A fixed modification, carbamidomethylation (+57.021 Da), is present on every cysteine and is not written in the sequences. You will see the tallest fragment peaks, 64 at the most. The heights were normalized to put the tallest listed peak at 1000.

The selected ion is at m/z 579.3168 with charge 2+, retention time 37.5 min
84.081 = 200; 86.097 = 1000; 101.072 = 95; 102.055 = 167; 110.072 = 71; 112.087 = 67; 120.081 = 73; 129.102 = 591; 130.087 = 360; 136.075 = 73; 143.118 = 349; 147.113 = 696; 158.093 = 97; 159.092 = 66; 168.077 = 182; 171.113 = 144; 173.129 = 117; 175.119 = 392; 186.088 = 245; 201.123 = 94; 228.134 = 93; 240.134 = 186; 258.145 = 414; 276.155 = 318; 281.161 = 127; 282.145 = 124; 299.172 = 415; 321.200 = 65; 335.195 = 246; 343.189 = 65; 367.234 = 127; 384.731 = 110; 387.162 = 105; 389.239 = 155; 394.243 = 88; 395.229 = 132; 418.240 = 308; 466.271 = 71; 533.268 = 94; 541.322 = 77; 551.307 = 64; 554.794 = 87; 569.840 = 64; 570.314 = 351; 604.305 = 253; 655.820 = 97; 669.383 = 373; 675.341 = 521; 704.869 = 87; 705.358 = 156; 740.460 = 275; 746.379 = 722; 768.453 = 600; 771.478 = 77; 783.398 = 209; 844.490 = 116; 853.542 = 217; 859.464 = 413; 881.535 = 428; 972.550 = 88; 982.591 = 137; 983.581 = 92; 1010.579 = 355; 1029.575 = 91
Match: QGLLAAADAATR, confident, 99%
Formula: C48H84N16O17; Precursor mass error: -0.9 ppm; Intensity explained: 45%; Bond coverage: 9 of 11; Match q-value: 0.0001; Source protein: Endopeptidase (FRAAL2215, Q0RNM2); Species: Frankia alni; Residues the ladder does not order: A9-T11
Peak annotations:
86.097	imm(L/I)
746.379	y8
675.341	y7
299.172	b3
859.464	y9
175.119	y1
570.314	prec-H2O++
143.118	int(GL-CO)
418.240	y4
604.305	y6
186.088	b2
168.077	b2-H2O
171.113	int(GL)
395.229	b4-NH3
281.161	b3-H2O
282.145	b3-NH3
158.093	a2
101.072	a1
533.268	y5
1029.575	y11
394.243	b4-H2O
972.550	y10
466.271	b5-NH3
112.087	imm(R-NH3)
Probable co-eluting peptide: WRVVQVLEK (2+, m/z 578.85): y1 147.113, y2 276.155, b2 343.189, y3 389.239, b4 541.322, b5 669.383, b6 768.453, b7 881.535, b8 1010.579

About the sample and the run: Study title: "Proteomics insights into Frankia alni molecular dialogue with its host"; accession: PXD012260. The origin of the sample is Frankia alni ACN14a. enzyme=trypsin. Run on Q Exactive.